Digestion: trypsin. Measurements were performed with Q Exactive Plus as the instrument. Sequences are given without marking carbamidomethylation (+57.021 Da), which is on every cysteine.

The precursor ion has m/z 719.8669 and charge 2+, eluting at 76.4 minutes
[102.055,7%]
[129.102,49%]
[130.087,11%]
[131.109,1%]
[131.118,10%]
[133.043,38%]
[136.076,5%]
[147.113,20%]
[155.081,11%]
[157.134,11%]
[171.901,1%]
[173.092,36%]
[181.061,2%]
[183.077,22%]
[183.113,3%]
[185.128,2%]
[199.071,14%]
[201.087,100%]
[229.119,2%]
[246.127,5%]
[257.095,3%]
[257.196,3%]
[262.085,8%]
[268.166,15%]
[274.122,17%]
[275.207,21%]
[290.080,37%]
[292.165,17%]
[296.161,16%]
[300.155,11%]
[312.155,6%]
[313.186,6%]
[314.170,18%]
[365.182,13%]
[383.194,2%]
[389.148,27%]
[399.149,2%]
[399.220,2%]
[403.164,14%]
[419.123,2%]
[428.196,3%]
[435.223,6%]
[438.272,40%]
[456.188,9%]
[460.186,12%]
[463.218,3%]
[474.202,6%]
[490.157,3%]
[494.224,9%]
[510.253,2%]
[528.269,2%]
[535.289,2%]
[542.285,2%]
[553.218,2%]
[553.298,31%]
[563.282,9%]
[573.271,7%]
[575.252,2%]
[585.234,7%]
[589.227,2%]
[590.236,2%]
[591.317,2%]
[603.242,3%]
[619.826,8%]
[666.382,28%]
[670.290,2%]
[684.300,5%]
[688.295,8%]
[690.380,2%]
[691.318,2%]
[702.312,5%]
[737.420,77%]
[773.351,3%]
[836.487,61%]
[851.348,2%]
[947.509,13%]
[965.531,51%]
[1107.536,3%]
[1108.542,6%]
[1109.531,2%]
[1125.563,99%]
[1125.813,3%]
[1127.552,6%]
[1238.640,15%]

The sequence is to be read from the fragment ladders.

Given a precursor m/z of 719.8669 and a charge of 2+, the neutral mass equals 1437.719 Da.

Stepping through the y ions from the C-terminus, beginning from water plus a proton (19.018):
y1 147.113: +128.095 = K
y2 275.207: +128.094 = K
y3 438.272: +163.065 = Y
y4 553.298: +115.026 = D
y5 666.382: +113.084 = L/I
y6 737.420: +71.038 = A
y7 836.487: +99.067 = V
y8 965.531: +129.044 = E
y9 1125.563: +160.032 = C(+57.02)
y10 1238.640: +113.077 = L/I
Going from the last y ion to the whole peptide (MH+): 200.09 = tentatively A + E, order unknown

Start at 1.007 (a proton) and follow the b series from the N-terminus:
b2 201.087: +200.080 = tentatively A + E, order unknown
b3 314.170: +113.083 = L/I
b4 474.202: +160.032 = C(+57.02)
b5 603.242: +129.040 = E
b6 702.312: +99.070 = V
b7 773.351: +71.039 = A

What the steps support is {200.080}LCEVALDYKK; they leave the rest open. Any L could be I.

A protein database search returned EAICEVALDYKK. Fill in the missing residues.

The gap of 200.080 is EA, calculated 200.080.
Whole peptide: calculated 1437.717 Da, measured 1437.719.

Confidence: high
Peaks accounted for:
m/z 147.11: y1+
m/z 275.21: y2+
m/z 438.27: y3+
m/z 553.30: y4+
m/z 666.38: y5+
m/z 737.42: y6+
m/z 836.49: y7+
m/z 965.53: y8+
m/z 1125.56: y9+
m/z 563.28: y9++
m/z 1238.64: y10+
m/z 619.83: y10++
m/z 201.09: b2+
m/z 314.17: b3+
m/z 474.20: b4+
m/z 603.24: b5+
m/z 702.31: b6+
m/z 773.35: b7+
m/z 129.10: y1-H2O+
m/z 130.09: y1-NH3+
m/z 257.20: y2-H2O+
m/z 535.29: y4-H2O+
m/z 1108.54: y9-NH3+
m/z 183.08: b2-H2O+
m/z 296.16: b3-H2O+
m/z 456.19: b4-H2O+
m/z 585.23: b5-H2O+
m/z 684.30: b6-H2O+
m/z 102.06: a1+
m/z 173.09: a2+
m/z 575.25: a5+
m/z 157.13: internal AI-CO
m/z 185.13: internal AI
m/z 229.12: internal EV
m/z 246.13: internal IC-CO
m/z 262.09: internal CE-CO
m/z 274.12: internal IC
m/z 290.08: internal CE
m/z 292.17: internal YK
m/z 300.16: internal EVA
m/z 389.15: internal CEV
m/z 403.16: internal ICE
m/z 460.19: internal CEVA
m/z 463.22: internal ALDY
m/z 133.04: immonium C(cam)
m/z 136.08: immonium Y